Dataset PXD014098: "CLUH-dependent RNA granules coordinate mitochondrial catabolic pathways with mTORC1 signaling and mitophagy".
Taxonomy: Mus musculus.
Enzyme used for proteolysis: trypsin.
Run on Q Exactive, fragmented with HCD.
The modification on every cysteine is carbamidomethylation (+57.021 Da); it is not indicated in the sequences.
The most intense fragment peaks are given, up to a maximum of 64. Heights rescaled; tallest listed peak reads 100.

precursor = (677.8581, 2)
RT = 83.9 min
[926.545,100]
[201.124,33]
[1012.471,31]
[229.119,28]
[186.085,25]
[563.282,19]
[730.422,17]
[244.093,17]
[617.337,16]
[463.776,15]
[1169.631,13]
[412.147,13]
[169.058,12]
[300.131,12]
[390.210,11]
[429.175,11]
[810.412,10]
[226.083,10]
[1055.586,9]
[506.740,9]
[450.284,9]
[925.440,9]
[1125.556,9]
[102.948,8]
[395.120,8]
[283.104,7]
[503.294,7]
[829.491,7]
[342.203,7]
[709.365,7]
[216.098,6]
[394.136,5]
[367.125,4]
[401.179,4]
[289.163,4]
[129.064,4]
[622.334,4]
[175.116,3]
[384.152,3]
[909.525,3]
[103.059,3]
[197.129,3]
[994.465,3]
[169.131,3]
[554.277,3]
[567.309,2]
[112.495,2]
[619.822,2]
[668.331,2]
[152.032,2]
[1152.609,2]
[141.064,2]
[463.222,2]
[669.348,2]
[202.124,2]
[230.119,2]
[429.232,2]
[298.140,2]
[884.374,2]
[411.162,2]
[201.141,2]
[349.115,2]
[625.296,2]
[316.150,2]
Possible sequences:
1) GQNQ(+0.98)PVLNITNR	99%
Molecular formula: C56H95N19O20
Calculated monoisotopic mass: 1353.7001 Da
Error: +1.2 ppm
Backbone bonds with an ion: 10 of 11
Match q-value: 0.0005
Source protein: Carbamoyl-phosphate synthase [ammonia], mitochondrial (Cps1, Q8C196)
Position in protein: 317-328
Neutral mass: 1353.702 Da
Order not fixed by the main ion series: G1-Q2
What each peak is: b2-NH3 (169.058) | y1 (175.116) | b2 (186.085) | internal PV (197.129) | internal TN (216.098) | internal NQ(+0.98) (244.093) | b3-NH3 (283.104) | y2 (289.163) | b3 (300.131) | y3 (390.210) | a4 (401.179) | b4-H2O (411.162) | b4-NH3 (412.147) | b4 (429.175) | y8 2+ (463.776) | y4 (503.294) | y5 (617.337) | b6 (625.296) | precursor-NH3 2+ (669.348) | y6 (730.422) | y7 (829.491) | y8-NH3 (909.525) | y8 (926.545) | y9 (1055.586) | y10-NH3 (1152.609) | y10 (1169.631)